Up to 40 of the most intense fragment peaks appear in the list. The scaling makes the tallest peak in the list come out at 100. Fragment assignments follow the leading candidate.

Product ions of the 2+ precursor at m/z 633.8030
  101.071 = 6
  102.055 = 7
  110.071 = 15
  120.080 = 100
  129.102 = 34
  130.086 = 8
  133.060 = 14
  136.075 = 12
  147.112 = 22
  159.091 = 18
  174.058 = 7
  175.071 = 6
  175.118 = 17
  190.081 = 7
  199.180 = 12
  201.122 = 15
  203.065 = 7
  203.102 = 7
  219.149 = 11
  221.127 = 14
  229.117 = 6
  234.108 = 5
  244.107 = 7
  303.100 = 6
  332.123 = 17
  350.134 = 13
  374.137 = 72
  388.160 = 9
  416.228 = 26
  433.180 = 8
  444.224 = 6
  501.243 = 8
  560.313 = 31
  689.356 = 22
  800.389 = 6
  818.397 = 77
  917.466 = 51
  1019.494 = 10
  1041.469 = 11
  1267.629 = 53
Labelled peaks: {"y1 +R": 175.12, "y5": 560.31, "y6 +E": 689.36, "y7 +E": 818.40, "y8 +V": 917.47, "b2 +DS": 203.07, "b3 +F": 350.13, "y7-H2O": 800.39, "b3-H2O": 332.12, "a2": 175.07, "internal VE-CO": 201.12, "internal VE": 229.12, "Imm-E": 102.06, "Imm-F": 120.08}
Candidates, best first:
- DSFVEEGNTLR 0.99
Modified residues: none | Chemical formula: C53H83N15O21 | Theoretical neutral mass: 1265.5888 Da | Precursor error: +2.1 ppm | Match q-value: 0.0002 | Protein match: Inositol 1,4,5-trisphosphate-gated calcium channel ITPR2 (ITPR2, Q14571) | Organism: Homo sapiens | Order not fixed by the main ion series: D1-S2, G7-L10

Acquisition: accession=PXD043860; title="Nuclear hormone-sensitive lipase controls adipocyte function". This one is from Homo sapiens. The enzyme used for digestion was trypsin. Note that the instrument was Q Exactive. Peaks come from MaxQuant's processed lists, in which most multiply charged fragments are given as 1+.